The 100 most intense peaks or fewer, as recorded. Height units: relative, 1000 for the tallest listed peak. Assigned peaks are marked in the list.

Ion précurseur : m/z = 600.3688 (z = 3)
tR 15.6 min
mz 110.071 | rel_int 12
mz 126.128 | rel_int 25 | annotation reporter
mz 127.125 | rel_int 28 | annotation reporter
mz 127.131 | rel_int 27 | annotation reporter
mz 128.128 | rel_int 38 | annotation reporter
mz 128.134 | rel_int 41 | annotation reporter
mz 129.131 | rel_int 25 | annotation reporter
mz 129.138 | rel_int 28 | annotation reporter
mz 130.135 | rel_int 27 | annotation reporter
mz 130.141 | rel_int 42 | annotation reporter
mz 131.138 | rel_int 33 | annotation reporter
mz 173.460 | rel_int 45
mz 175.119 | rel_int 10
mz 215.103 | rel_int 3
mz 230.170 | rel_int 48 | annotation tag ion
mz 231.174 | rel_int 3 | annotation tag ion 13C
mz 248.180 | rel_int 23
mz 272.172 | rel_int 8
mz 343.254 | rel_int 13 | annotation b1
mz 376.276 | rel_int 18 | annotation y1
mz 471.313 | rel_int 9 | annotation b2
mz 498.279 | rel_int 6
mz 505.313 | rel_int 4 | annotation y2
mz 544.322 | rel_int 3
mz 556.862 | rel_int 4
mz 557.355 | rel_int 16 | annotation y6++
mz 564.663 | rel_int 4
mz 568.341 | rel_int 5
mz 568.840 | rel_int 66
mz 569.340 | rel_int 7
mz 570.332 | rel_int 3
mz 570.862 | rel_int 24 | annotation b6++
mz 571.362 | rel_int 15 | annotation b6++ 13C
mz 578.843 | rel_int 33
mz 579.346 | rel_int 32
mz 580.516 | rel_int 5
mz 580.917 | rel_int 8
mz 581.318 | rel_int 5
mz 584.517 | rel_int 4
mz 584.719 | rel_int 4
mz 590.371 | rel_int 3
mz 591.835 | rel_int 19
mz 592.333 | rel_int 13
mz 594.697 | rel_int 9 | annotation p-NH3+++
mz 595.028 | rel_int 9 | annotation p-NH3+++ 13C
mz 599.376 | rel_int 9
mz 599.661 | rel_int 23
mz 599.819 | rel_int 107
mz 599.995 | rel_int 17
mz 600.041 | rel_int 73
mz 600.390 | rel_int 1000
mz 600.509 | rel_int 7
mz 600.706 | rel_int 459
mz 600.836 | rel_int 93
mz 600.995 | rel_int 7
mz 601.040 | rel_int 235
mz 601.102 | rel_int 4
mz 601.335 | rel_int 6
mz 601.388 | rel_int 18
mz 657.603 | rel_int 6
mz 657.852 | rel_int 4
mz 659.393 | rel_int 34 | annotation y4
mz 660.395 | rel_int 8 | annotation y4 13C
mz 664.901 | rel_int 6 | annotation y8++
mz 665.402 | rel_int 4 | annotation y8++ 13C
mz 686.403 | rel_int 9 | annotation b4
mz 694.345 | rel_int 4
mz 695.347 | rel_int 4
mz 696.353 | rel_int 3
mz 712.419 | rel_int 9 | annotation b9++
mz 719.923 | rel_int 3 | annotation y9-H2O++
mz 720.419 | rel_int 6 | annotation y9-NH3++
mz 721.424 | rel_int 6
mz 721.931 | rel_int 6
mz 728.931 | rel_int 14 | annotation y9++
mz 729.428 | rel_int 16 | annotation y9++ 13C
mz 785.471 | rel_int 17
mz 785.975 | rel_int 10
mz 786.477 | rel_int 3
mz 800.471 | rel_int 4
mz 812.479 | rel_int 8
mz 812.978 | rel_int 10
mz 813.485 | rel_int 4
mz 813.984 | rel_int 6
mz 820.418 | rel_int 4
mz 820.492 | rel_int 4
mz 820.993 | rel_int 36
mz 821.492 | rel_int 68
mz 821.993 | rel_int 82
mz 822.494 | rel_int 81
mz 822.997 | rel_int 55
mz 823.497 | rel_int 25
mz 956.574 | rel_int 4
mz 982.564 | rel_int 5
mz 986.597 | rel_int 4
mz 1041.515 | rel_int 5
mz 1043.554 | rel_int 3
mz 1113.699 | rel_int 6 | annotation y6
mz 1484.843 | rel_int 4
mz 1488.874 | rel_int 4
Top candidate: [TMT6plex]-LQQSPK[TMT6plex]PGEK[TMT6plex]
Confidence: very likely, 95%
Modifications: a TMT 6/10/11-plex tag on the N-terminus, a TMT 6/10/11-plex tag on K6 and a TMT 6/10/11-plex tag on K10
Cleavages seen: 6 of 9
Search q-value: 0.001
Protein's organism: Homo sapiens
Precursor neutral mass: 1798.085 Da

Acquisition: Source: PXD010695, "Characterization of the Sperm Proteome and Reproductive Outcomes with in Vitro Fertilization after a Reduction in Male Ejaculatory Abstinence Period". Sample organism: Homo sapiens. Conditions of this sample: material: sperm from semen; clinical group: normal. Digestion enzyme: trypsin. Mass spectrometer: Orbitrap Fusion. Fragmentation method: HCD.